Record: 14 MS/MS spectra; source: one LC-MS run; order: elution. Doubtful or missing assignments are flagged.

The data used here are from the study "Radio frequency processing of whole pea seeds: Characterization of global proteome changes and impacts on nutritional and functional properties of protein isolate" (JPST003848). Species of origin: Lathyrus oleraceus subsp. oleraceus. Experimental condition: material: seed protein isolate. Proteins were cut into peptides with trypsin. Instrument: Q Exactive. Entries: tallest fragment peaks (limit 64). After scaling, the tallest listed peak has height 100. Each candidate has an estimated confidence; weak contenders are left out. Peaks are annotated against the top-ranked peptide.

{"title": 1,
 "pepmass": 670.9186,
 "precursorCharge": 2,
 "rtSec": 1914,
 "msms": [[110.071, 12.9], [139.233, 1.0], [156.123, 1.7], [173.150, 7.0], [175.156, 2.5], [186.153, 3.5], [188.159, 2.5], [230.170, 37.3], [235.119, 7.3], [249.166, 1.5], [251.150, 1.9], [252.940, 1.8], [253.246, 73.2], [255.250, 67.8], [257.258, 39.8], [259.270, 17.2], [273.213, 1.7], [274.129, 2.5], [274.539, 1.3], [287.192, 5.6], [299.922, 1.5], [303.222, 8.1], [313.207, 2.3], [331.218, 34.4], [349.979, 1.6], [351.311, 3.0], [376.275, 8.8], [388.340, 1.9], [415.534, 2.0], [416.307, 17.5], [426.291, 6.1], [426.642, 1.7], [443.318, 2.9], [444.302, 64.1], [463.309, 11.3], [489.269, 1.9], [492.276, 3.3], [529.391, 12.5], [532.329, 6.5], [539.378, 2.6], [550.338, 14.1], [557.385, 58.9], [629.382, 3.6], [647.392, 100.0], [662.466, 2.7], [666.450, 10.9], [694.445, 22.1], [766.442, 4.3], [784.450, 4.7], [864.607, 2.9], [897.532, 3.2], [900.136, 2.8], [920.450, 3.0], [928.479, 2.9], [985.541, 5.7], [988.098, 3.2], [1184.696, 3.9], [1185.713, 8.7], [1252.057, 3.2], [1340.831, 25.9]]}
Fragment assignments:
- 647.392: y4
- 444.302: b2
- 557.385: b3
- 230.170: tag ion
- 331.218: b1
- 1340.831: prec
- 694.445: b4
- 416.307: a2
- 550.338: y3
- 110.071: immonium H
- 529.391: a3
- 463.309: y2
- 666.450: a4
- 376.275: y1
- 303.222: a1
- 235.119: int(HP)
- 532.329: y3-18
- 426.291: b2-18
- 784.450: y5
- 766.442: y5-18
- 629.382: y4-18
- 897.532: y6
- 539.378: b3-18
- 251.150: int(LH)
Match: (+229.16)-TLLHPSSK(+229.16)
Chance of being right: 99%
Intensity explained: 62% | Termini: one end was not made by the enzyme | Residues whose order the peaks leave open: none

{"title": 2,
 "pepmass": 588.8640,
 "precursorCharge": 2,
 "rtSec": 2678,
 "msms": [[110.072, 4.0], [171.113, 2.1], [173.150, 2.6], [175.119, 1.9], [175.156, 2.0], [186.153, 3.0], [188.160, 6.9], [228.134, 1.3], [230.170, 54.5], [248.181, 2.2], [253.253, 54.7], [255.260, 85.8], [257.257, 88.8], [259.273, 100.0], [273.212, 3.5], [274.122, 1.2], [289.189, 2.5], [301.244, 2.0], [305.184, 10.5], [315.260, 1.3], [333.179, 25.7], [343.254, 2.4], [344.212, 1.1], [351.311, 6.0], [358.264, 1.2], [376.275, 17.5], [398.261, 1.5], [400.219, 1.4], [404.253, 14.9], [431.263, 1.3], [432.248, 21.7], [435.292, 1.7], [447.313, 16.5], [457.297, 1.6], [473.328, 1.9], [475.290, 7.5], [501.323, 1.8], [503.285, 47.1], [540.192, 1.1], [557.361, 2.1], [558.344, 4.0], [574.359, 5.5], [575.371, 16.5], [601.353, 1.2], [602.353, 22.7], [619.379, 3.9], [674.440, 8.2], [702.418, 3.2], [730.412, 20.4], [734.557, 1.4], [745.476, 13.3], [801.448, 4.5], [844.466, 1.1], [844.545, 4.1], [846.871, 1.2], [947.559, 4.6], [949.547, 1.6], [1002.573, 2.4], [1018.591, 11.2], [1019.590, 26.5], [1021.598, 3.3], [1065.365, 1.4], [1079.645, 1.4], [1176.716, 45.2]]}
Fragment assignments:
- 230.170: tag ion
- 503.285: b3
- 1176.716: prec
- 333.179: b1
- 602.353: b4
- 432.248: b2
- 730.412: b5
- 376.275: y1
- 447.313: y2
- 575.371: y3
- 404.253: a2
- 745.476: y5
- 305.184: a1
- 674.440: y4
- 475.290: a3
- 574.359: a4
- 801.448: b6
- 844.545: y6
- 558.344: y3-17
- 702.418: a5
- 557.361: y3-18
- 358.264: y1-18
Match: [+229.1629]-CVAVQAK[+229.1629]
Chance of being right: 90%

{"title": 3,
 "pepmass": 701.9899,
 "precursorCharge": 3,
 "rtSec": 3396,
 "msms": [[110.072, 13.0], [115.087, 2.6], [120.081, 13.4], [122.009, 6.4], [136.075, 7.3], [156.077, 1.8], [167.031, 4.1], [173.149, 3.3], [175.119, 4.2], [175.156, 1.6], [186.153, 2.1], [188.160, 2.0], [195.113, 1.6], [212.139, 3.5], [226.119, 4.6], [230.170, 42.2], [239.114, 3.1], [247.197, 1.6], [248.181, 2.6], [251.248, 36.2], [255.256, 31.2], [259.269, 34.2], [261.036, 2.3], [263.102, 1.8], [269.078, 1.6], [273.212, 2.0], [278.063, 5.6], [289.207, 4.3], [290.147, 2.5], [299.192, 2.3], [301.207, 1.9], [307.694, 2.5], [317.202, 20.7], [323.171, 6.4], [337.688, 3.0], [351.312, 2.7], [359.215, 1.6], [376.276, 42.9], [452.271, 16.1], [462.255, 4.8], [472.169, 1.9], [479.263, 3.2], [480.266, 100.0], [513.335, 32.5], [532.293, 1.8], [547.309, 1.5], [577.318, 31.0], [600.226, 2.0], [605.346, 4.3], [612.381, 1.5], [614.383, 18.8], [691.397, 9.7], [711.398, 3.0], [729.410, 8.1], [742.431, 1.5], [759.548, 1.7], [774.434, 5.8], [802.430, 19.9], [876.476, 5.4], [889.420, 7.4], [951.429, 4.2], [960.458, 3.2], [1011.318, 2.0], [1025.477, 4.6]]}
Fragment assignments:
- 480.266: b2
- 376.276: y1
- 230.170: tag ion
- 513.335: y2
- 577.318: b3
- 317.202: b1
- 802.430: b5
- 614.383: y3
- 452.271: a2
- 120.081: immonium F
- 110.072: immonium H
- 729.410: y4
- 136.075: immonium Y
- 323.171: int(PPQ)
- 774.434: a5
- 278.063: int(QC[+45.9877])
- 876.476: y5
- 462.255: b2-18
- 226.119: int(PQ)
- 1025.477: y6
- 289.207: a1
- 951.429: b6
- 239.114: int(TH)
- 711.398: y4-18
- 307.694: y3^2
- 600.226: int(PPQC[+45.9877]Q)
- 472.169: int(PPQC[+45.9877])
- 263.102: int(FD)
- 195.113: int(PP)
Match: [+229.1629]-SYPPQC[+45.9877]QC[+45.9877]FDTHK[+229.1629]
Chance of being right: 90%

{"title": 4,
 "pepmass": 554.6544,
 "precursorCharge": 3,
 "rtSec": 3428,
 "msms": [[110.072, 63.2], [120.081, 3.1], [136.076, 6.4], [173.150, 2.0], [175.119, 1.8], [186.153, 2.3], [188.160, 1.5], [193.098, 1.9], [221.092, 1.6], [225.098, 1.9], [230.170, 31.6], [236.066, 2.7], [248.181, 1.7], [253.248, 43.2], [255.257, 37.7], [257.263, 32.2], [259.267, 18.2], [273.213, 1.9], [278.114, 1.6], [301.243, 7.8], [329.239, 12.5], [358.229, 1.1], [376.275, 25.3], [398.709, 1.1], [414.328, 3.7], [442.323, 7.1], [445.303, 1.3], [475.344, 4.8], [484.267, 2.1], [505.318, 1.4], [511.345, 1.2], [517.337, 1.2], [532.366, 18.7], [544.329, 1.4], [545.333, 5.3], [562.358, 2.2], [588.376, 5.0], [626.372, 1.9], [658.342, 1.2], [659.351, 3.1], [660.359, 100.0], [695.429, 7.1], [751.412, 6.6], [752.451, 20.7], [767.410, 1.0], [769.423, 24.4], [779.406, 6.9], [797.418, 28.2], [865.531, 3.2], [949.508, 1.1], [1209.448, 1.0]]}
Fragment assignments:
- 660.359: b4
- 110.072: immonium H
- 230.170: tag ion
- 797.418: b5
- 376.275: y1
- 769.423: a5
- 752.451: y5
- 532.366: y3
- 329.239: b1
- 301.243: a1
- 442.323: b2
- 695.429: y4
- 779.406: b5-18
- 136.076: immonium Y
- 545.333: b3
- 475.344: y2
- 414.328: a2
- 865.531: y6
- 484.267: b7^2
- 193.098: int(GY-28)
- 278.114: int(GYG)
- 221.092: int(GY)
- 517.337: a3
- 949.508: b7-18
Match: [+229.1629]-VICDHLGYGVK[+229.1629]
Chance of being right: 90%
Species: Pisum sativum

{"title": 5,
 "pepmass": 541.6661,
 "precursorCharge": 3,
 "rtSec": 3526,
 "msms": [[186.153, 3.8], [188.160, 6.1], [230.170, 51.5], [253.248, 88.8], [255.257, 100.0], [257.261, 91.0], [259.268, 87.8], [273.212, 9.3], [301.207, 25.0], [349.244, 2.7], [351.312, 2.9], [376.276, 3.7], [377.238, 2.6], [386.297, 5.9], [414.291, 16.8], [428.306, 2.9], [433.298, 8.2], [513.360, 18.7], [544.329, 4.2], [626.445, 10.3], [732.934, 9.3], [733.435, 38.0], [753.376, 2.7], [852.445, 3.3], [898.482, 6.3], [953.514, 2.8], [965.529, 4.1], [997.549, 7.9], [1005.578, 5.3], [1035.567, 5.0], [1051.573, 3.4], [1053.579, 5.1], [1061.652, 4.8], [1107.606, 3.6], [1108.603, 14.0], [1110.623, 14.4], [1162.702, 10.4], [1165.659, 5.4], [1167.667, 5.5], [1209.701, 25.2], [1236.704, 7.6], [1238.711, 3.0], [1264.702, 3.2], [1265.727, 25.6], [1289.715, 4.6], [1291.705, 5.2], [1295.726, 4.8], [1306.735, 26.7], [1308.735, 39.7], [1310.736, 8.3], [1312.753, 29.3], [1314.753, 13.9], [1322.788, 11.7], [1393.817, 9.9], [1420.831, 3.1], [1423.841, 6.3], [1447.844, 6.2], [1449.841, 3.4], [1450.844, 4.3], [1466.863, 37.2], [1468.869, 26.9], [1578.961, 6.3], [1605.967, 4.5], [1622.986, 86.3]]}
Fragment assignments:
- 1622.986: prec
- 230.170: tag ion
- 1209.701: y9
- 301.207: b1
- 513.360: b3
- 414.291: b2
- 1322.788: y10
- 626.445: b4
- 273.212: a1
- 433.298: y2
- 997.549: y7
- 898.482: y6
- 386.297: a2
- 376.276: y1
Match: (+229.16)-AIVIVTVNEGK(+229.16) with a sodium ion in place of a proton (+21.982 Da); the site is not settled
Chance of being right: 40%

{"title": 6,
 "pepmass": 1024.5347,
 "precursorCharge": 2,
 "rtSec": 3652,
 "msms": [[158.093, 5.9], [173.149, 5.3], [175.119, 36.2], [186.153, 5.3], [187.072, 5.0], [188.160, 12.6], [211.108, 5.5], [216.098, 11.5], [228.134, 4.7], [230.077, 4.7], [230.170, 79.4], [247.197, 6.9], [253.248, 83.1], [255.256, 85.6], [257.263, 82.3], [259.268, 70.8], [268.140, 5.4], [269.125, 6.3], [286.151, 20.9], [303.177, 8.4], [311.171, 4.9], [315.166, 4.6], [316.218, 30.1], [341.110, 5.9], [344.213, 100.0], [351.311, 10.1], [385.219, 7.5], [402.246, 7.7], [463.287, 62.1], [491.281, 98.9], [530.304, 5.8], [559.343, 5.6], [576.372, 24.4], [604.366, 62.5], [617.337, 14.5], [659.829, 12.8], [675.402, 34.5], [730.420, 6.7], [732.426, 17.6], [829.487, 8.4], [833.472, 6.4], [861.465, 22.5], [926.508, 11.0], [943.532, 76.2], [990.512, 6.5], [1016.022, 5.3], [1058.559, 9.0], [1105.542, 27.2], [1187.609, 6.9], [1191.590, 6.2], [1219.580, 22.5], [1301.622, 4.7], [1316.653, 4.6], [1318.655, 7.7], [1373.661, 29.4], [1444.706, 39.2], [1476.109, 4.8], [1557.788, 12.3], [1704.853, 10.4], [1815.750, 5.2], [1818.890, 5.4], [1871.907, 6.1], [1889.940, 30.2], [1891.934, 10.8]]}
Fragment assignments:
- 344.213: b1
- 491.281: b2
- 230.170: tag ion
- 943.532: y8
- 604.366: b3
- 463.287: a2
- 1444.706: y13
- 175.119: y1
- 675.402: b4
- 316.218: a1
- 1373.661: y12
- 1105.542: b8
- 576.372: a3
- 861.465: b6
- 1219.580: b9
- 286.151: y2-17
- 732.426: b5
- 617.337: y5
- 1557.788: y14
- 216.098: int(SQ)
- 926.508: y8-17
- 1704.853: y15
- 1058.559: y9
- 303.177: y2
- 829.487: y7
- 1318.655: b10
- 402.246: y3
- 385.219: y3-17
- 1187.609: y10
- 730.420: y6
- 990.512: b7
- 833.472: a6
- 1191.590: a9
- 158.093: y1-17
- 530.304: y4
- 1016.022: prec-17^2
- 187.072: int(GE)
- 228.134: int(QV)
- 230.077: int(DN)
- 1301.622: b10-17
- 315.166: int(SQV)
- 1316.653: y11
Match: (+229.16)-NFLAGEEDNVISQVQR
Chance of being right: 99%
Intensity explained: 67% | Species: Pisum sativum | Residues whose order the peaks leave open: none

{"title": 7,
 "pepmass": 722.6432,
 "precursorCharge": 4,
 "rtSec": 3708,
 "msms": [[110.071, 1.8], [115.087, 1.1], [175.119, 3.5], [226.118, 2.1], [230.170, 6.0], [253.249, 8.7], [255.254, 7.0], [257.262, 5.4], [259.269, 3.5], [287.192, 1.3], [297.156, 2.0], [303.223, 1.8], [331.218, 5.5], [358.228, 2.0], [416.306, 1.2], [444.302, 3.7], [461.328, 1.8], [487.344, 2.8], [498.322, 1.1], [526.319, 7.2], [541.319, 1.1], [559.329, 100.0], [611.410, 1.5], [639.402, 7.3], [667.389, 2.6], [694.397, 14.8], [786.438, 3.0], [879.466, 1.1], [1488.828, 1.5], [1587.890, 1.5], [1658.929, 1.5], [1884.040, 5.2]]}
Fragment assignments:
- 639.402: b5
- 526.319: b4
- 230.170: tag ion
- 1884.040: y17
- 175.119: y1
- 786.438: b6
- 667.389: y5
- 358.228: b2
- 110.071: immonium H
- 1658.929: y15
- 611.410: a5
- 1488.828: y13
- 1587.890: y14
- 287.192: b1
- 498.322: a4
- 879.466: y7
Match: (+229.16)-GAPALM(+15.99)MSPQAVSPGLVRPDLLHER
Chance of being right: 95%
Intensity explained: 23% | Species: Pisum sativum | Termini: one end was not made by the enzyme | Residues whose order the peaks leave open: P3-A4, M7-S8, P9-Q10, S13-R18, P19-D20, L21-E24

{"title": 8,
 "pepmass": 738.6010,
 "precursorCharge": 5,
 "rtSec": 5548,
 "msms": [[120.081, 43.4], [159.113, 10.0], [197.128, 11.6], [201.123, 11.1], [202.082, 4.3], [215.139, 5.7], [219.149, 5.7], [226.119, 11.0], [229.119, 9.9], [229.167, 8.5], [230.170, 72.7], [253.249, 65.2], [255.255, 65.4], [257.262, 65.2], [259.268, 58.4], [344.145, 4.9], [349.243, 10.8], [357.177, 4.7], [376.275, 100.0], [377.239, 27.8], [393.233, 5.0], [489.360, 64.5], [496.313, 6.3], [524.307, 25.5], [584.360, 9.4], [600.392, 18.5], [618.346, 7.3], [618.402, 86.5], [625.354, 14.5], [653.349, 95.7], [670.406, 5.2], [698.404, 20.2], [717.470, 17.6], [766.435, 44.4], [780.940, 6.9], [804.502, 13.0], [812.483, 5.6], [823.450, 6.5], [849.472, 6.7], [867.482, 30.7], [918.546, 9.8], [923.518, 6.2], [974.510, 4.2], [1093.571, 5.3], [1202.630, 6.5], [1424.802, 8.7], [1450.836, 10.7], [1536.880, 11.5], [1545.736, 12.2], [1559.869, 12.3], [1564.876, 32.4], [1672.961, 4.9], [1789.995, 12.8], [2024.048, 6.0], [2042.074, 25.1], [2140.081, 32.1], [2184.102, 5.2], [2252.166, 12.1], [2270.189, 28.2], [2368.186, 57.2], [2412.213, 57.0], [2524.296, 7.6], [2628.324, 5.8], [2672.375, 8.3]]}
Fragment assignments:
- 376.275: y1
- 653.349: b3
- 618.402: y3
- 230.170: tag ion
- 489.360: y2
- 2412.213: b16
- 766.435: b4
- 120.081: immonium F
- 1564.876: b9
- 867.482: b5
- 377.239: b1
- 524.307: b2
- 698.404: int(PEK(+229.16)N)
- 600.392: y3-18
- 717.470: y4
- 625.354: a3
- 804.502: y5
- 1789.995: b11
- 197.128: int(IT-18)
- 1536.880: a9
- 201.123: int(LD-28)
- 226.119: int(PQ)
- 349.243: a1
- 1450.836: b8
- 229.119: int(LD)
- 918.546: y6
- 584.360: int(PEK(+229.16))
- 2672.375: b18
- 849.472: b5-18
- 496.313: a2
- 923.518: int(PEK(+229.16)NPQ)
- 215.139: int(IT)
- 1093.571: b7
- 2184.102: b14
- 202.082: int(NS)
Match: (+229.16)-FFEITPEK(+229.16)NPQLQDLDIFVNSVEIK(+229.16) plus a calcium ion in place of two protons (+37.947 Da), site not determined
Chance of being right: 90%

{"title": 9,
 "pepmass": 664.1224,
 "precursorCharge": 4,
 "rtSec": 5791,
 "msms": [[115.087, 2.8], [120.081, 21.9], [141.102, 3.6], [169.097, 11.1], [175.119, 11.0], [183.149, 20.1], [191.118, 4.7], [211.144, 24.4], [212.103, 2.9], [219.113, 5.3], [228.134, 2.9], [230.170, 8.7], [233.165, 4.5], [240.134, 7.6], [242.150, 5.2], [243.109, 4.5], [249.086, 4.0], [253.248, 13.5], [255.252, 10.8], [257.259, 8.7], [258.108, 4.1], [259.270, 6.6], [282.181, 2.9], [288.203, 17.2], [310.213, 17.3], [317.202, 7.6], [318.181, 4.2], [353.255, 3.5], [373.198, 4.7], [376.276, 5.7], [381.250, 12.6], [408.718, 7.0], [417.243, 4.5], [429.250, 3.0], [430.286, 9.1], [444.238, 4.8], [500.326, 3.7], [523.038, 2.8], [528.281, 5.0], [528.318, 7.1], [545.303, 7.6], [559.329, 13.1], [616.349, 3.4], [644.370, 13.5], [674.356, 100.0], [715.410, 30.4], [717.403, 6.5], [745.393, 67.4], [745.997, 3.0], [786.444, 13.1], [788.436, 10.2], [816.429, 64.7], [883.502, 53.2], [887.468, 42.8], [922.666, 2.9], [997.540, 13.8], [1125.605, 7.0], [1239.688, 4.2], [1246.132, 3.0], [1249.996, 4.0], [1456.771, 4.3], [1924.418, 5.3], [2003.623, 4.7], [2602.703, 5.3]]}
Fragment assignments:
- 674.356: b4
- 745.393: b5
- 816.429: b6
- 883.502: y8
- 887.468: b7
- 715.410: y6
- 211.144: int(PL)
- 120.081: immonium F
- 183.149: int(PL-28)
- 310.213: int(PLV)
- 288.203: y2
- 997.540: y9
- 644.370: y5
- 786.444: y7
- 559.329: b3
- 381.250: int(APLV)
- 169.097: int(AP)
- 175.119: y1
- 788.436: a6
- 430.286: b2
- 230.170: tag ion
- 317.202: b1
- 545.303: y4
- 240.134: int(AAP)
- 528.318: int(PLVAF)
- 1125.605: y10
- 219.113: int(AF)
- 242.150: int(LQ)
- 528.281: y4-17
- 191.118: int(AF-28)
- 243.109: int(QN)
- 417.243: y3
- 318.181: int(VAF)
- 258.108: int(QE)
- 141.102: int(AP-28)
- 228.134: int(VQ)
- 282.181: int(APL)
- 212.103: int(NP)
Match: (+229.16)-SLEDAAAPLVAFLQNPAAVQELR picked at isotope +1
Chance of being right: 99%
Intensity explained: 83% | Species: Pisum sativum | Residues whose order the peaks leave open: P8-L13

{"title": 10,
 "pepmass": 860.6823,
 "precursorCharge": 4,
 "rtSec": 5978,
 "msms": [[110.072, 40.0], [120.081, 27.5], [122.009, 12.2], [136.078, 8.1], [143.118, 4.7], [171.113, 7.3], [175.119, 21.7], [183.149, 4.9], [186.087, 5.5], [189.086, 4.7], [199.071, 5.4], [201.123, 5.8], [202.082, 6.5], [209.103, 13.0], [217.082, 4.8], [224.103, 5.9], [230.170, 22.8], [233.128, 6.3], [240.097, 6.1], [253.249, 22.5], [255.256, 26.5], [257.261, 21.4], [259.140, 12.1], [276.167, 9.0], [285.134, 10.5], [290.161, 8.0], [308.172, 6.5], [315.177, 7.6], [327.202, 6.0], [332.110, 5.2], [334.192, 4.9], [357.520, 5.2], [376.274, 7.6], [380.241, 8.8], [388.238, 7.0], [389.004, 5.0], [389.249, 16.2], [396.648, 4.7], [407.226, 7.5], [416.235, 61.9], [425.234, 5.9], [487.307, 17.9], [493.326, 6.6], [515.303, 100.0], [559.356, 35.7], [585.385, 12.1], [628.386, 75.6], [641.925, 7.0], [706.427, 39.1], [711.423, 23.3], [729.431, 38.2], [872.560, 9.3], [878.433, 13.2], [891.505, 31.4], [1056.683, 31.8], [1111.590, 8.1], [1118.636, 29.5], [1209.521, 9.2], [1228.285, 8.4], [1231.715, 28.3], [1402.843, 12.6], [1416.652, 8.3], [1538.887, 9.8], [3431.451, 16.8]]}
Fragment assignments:
- 515.303: b3
- 628.386: b4
- 416.235: b2
- 110.072: immonium H
- 706.427: y6
- 729.431: b5
- 559.356: y5
- 891.505: y8
- 1118.636: y11
- 1231.715: y12
- 120.081: immonium F
- 711.423: b5-18
- 230.170: tag ion
- 175.119: y1
- 487.307: a3
- 389.249: y3
- 878.433: b6
- 209.103: int(HA)
- 259.140: y2-17
- 285.134: int(FH)
- 1538.887: y15
- 276.167: y2
- 171.113: int(AV)
- 388.238: a2
- 202.082: int(NS)
- 308.172: int(HAV)
- 327.202: int(VLGG)
- 186.087: int(GQ)
- 199.071: int(SE-18)
- 332.110: int(SED)
- 217.082: int(SE)
- 189.086: int(SE-28)
- 143.118: int(AV-28)
Match: [+229.1629]-GEVLTC[+45.9877]SEDDNSDLFHAVLGGLGQFGIITR picked at isotope +1
Chance of being right: 85%
Species: Pisum sativum

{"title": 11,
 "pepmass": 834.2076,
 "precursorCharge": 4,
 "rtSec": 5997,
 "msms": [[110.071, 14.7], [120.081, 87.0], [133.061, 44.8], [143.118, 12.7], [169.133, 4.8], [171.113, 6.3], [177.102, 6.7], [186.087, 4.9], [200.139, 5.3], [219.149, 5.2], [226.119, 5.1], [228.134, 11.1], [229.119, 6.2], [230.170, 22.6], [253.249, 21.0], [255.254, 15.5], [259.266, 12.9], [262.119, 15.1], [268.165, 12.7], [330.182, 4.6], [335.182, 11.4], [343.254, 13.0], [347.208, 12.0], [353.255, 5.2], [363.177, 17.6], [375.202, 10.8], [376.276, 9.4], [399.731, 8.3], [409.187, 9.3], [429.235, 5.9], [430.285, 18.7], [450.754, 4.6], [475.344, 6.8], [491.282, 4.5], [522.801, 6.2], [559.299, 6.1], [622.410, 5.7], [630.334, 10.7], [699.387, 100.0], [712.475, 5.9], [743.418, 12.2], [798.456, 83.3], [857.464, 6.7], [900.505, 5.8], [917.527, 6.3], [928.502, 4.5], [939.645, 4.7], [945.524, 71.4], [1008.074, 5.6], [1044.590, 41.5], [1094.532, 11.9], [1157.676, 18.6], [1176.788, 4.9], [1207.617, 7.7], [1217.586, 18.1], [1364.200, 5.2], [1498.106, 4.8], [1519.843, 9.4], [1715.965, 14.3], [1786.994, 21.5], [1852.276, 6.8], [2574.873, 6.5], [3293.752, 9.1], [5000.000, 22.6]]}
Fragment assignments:
- 699.387: b5
- 120.081: immonium F
- 798.456: b6
- 945.524: b7
- 133.061: y1
- 1044.590: b8
- 230.170: tag ion
- 1786.994: b16
- 430.285: b2
- 1157.676: b9
- 363.177: int(PAGH)
- 262.119: int(GFG)
- 110.071: immonium H
- 1715.965: b15
- 343.254: b1
- 143.118: int(VA-28)
- 268.165: int(PVA)
- 228.134: y2-18
- 375.202: int(IGFG)
- 1519.843: b13
- 171.113: int(VA)
- 917.527: a7
- 229.119: y2-17
- 559.299: int(PAGHPV)
- 226.119: int(PAG)
- 186.087: int(NA)
Match: (+229.16)-LSPGDVFVIPAGHPVAINASSDLNLIGFGIN
Chance of being right: 90%
Intensity explained: 68% | Termini: one end was not made by the enzyme | Residues whose order the peaks leave open: P3-D5, P10-H13, P14-V15, I17-I30

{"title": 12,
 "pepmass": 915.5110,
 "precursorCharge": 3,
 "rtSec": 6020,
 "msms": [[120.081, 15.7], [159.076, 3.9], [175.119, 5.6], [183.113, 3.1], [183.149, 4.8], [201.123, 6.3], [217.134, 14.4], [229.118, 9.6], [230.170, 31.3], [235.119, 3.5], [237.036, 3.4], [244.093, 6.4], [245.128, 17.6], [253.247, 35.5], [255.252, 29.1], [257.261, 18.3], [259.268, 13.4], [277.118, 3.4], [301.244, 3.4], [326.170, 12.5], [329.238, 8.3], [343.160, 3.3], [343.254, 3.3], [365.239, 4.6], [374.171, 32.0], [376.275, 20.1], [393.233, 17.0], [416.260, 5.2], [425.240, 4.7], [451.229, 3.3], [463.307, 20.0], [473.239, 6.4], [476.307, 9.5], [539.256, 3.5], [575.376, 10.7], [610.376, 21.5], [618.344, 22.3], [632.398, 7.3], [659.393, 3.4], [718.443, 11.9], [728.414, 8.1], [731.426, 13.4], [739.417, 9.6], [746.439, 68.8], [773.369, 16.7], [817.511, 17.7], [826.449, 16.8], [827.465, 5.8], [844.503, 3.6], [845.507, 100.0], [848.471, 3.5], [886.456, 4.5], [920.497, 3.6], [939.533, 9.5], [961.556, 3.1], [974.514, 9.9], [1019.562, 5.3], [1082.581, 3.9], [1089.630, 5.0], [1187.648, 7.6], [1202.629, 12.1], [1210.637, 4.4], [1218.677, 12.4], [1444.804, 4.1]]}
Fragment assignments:
- 845.507: b6
- 746.439: b5
- 374.171: int(PFE)
- 230.170: tag ion
- 610.376: y3
- 376.275: y1
- 463.307: y2
- 817.511: a6
- 245.128: int(PF)
- 826.449: y5
- 120.081: immonium F
- 217.134: int(PF-28)
- 1218.677: b9
- 718.443: a5
- 575.376: b3
- 229.118: int(EV)
- 739.417: y4
- 939.533: y6
- 476.307: b2
- 329.238: b1
- 632.398: b4
- 473.239: int(VPFE)
- 201.123: int(SL)
- 1089.630: b8
- 159.076: int(SA)
- 301.244: a1
- 277.118: int(FE)
- 183.113: int(SL-18)
Match: (+229.16)-VFVGNVPFEVSAESLLSEFSK(+229.16) picked at isotope +1
Chance of being right: 99%
Intensity explained: 61% | Species: Pisum sativum | Residues whose order the peaks leave open: P7-F8, V10-L15

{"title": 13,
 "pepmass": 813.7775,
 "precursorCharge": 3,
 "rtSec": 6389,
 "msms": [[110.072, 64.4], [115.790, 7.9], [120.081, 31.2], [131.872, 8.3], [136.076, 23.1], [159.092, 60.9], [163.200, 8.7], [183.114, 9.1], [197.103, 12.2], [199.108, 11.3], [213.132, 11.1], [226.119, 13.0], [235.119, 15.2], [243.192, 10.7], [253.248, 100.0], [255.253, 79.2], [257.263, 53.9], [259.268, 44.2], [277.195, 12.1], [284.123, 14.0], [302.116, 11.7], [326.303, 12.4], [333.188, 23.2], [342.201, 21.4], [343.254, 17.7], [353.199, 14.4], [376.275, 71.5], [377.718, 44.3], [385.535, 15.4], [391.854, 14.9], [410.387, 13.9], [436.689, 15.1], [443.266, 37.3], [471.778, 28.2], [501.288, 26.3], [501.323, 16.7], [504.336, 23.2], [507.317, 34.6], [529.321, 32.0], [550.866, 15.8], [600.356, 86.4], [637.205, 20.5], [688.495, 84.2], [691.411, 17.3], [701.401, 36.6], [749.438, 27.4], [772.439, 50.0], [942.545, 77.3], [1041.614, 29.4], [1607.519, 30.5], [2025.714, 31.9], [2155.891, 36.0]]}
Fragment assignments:
- 600.356: b4
- 942.545: b8
- 376.275: y1
- 772.439: b6
- 701.401: b5
- 507.317: y2
- 1041.614: b9
- 749.438: y4
- 501.288: b3
Match: [+229.1629]-EAAVTALGVISEGC[+45.9877]LELMK[+229.1629] picked at isotope +1
Chance of being right: 90%

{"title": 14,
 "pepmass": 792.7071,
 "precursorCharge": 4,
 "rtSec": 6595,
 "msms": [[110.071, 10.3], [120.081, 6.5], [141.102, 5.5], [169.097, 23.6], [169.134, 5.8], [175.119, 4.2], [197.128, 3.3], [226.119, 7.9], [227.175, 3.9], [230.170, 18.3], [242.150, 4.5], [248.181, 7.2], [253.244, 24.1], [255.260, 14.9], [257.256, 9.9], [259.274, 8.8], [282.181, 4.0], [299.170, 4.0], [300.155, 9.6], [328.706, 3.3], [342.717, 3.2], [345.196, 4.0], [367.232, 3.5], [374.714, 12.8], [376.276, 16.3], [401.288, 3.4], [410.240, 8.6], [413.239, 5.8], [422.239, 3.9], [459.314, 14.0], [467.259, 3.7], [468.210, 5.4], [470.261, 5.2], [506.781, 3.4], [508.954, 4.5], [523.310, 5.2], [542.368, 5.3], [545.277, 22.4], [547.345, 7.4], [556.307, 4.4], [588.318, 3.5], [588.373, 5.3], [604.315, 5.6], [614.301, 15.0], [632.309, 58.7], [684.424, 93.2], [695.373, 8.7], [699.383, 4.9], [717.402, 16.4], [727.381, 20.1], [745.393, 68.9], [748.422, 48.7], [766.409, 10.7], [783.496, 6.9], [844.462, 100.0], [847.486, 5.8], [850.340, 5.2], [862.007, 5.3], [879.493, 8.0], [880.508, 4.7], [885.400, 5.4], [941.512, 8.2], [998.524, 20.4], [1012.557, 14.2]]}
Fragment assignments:
- 844.462: b6
- 684.424: y4-64
- 745.393: b5
- 632.309: b4
- 748.422: y4
- 169.097: int(PA)
- 545.277: b3
- 727.381: b5-18
- 230.170: tag ion
- 717.402: a5
- 376.276: y1
- 614.301: b4-18
- 1012.557: b8
- 459.314: y2-64
- 374.714: y4^2
- 300.155: int(IDA)
- 410.240: int(PAIQ)
- 941.512: b7
- 226.119: int(PQ)
- 783.496: y5-64
- 413.239: int(IDAL)
- 847.486: y5
- 169.134: int(VP-28)
- 604.315: a4
- 141.102: int(PA-28)
- 523.310: y2
- 242.150: int(IQ)
- 345.196: b1
- 299.170: int(IQG)
- 282.181: int(PAI)
- 227.175: int(LI)
- 467.259: int(PAIQG)
- 197.128: int(VP)
- 342.717: y4-64^2
Match: (+229.16)-DAESIVPAIQGIDALIILTSAVPQM(+15.99)K(+229.16)
Chance of being right: 90%
Intensity explained: 75% | Species: Pisum sativum | Residues whose order the peaks leave open: A2-E3, I9-A21, P23-Q24